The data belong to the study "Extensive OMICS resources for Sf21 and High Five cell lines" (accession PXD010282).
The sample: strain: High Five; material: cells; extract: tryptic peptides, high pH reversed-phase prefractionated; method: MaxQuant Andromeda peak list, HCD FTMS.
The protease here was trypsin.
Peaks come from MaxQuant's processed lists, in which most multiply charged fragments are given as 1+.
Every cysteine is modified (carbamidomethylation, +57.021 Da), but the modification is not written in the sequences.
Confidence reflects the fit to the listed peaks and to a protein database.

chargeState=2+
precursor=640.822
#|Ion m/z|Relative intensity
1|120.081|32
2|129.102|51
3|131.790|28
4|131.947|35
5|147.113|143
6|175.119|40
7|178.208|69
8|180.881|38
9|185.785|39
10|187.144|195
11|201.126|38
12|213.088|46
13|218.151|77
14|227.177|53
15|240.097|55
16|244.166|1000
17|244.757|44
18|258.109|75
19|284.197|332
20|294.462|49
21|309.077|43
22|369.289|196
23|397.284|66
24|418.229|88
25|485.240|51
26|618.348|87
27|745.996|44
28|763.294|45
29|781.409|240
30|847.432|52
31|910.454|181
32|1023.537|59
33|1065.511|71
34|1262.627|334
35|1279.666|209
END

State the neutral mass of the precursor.
Neutral mass: 1279.629 Da; formula: (m/z − 1.00728) × 2.

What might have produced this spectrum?
QEIEYSLAEAK (prob. 99%)

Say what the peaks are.
781.409 (y7), 910.454 (y8), 147.113 (y1), 418.229 (y4), 618.348 (y6), 218.151 (y2), 258.109 (b2), 1023.537 (y9), 240.097 (b2-H2O), 129.102 (y1-H2O), 201.126 (y2-NH3)

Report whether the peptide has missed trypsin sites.
It has none.

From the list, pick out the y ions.
y1, y2, y4, y6, y7, y8 and y9.

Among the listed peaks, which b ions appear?
b2.